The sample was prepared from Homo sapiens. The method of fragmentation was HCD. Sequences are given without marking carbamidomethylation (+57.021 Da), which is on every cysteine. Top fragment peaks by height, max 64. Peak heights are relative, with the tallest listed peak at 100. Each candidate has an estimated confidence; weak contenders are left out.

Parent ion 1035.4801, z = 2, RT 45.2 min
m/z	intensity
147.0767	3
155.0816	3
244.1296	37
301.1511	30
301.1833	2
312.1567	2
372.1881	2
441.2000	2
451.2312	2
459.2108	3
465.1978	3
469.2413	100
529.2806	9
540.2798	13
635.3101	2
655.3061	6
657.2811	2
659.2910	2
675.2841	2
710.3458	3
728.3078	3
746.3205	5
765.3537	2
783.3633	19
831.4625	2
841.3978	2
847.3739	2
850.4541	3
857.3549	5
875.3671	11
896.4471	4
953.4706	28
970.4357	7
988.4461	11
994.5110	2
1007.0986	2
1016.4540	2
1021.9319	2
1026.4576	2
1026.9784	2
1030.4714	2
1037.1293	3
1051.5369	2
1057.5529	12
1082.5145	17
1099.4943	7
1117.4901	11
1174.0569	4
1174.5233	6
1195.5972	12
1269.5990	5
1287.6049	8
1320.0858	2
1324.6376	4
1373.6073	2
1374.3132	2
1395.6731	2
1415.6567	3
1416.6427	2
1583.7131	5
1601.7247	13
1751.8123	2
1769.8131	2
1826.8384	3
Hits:
#1 ESLESEAELEGLQDAPAGPQ, secure, 99%
Modified residues: none
Mass error: +1.0 ppm
Intensity explained: 84%
Source protein: Ankyrin repeat and MYND domain-containing protein 2 (ANKMY2, Q8IV38)
Neutral mass: 2068.946 Da
Fragment annotation: {"y1": 147.0767, "int GP": 155.0816, "y2": 244.1296, "y3": 301.1511, "b3-H2O": 312.1567, "y4": 372.1881, "b4-H2O": 441.2000, "b4": 459.2108, "y5": 469.2413, "y6": 540.2798, "y7": 655.3061, "b6": 675.2841, "b7-H2O": 728.3078, "b7": 746.3205, "y8-H2O": 765.3537, "y8": 783.3633, "a8": 847.3739, "b8-H2O": 857.3549, "b8": 875.3671, "y9": 896.4471, "y10": 953.4706, "b9-H2O": 970.4357, "b9": 988.4461, "y11": 1082.5145, "b10": 1117.4901, "b11": 1174.5233, "y12": 1195.5972, "b12-H2O": 1269.5990, "b12": 1287.6049, "y13": 1324.6376, "y14": 1395.6731, "b13": 1415.6567, "b15-H2O": 1583.7131, "b15": 1601.7247, "b17-H2O": 1751.8123, "b17": 1769.8131, "b18": 1826.8384}